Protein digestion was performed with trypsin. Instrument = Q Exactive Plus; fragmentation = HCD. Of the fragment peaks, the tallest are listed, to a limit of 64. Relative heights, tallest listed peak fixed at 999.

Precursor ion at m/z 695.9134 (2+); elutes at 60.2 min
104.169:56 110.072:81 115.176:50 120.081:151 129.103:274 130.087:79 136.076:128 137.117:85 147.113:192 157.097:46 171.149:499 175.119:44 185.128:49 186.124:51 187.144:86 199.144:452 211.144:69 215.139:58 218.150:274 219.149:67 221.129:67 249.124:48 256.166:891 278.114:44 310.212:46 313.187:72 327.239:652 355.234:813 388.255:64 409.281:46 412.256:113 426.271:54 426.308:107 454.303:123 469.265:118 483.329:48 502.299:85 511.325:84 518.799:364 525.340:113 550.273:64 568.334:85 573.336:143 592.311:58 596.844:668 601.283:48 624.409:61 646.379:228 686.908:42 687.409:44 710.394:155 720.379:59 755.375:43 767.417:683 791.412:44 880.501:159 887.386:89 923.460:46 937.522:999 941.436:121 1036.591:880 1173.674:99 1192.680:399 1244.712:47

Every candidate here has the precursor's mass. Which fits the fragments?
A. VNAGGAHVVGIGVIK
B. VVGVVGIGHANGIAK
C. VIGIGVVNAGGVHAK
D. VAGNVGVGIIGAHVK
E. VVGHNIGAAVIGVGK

B; VVGVVGIGHANGIAK. Matching b and y ions: 3 for A, 24 for B, 5 for C, 3 for D and 8 for E.

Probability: 99%
Explained peaks:
110.07,immonium H
129.10,y1-18
130.09,y1-17
147.11,y1
157.10,internal VG
171.15,a2
185.13,internal IA
199.14,b2
218.15,y2
256.17,b3
313.19,internal GVVG
327.24,a4
355.23,b4
388.26,y4
426.31,a5
454.30,b5
469.27,y10(2+)
483.33,a6
502.30,y5
511.33,b6
518.80,y11(2+)
568.33,y12(2+)
573.34,y6
596.84,y13(2+)
624.41,b7
646.38,y14(2+)
686.91,precursor-18(2+)
687.41,precursor-18(2+) iso1
710.39,y7
767.42,y8
880.50,y9
937.52,y10
1036.59,y11
1173.67,b13
1192.68,y13
1244.71,b14